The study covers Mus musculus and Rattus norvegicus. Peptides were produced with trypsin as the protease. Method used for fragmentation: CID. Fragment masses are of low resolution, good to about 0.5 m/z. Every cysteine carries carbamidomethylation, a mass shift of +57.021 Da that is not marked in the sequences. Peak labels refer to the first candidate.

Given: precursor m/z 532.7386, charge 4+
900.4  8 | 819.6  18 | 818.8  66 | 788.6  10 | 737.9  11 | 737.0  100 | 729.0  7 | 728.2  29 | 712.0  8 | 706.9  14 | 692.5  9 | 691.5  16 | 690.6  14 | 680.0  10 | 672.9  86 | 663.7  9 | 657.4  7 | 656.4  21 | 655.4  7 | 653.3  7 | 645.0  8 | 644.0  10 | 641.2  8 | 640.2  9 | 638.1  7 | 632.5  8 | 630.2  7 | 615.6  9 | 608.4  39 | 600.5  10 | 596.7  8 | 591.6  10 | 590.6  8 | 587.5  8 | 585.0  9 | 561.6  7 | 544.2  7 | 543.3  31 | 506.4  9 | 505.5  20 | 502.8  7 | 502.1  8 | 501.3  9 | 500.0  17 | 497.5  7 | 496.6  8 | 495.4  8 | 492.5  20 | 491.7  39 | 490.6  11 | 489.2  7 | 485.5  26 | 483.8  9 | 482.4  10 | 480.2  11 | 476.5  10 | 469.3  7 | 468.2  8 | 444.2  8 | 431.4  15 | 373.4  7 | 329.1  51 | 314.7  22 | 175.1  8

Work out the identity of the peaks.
{"175.1": "y1", "329.1": "y3", "655.4": "y5", "608.4": "y9++", "672.9": "y10++", "737.0": "y11++", "491.7": "y11+++", "543.3": "b6", "656.4": "b7", "615.6": "b11++", "680.0": "b12++", "818.8": "b14++", "900.4": "b15++", "544.2": "b6 M+1", "657.4": "b7 M+1"}

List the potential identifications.
GHGGSFIQECREDYYPGR
Chance of being right: 99%
Competing matches: none

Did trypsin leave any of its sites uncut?
Number missed: 1, directly after R11.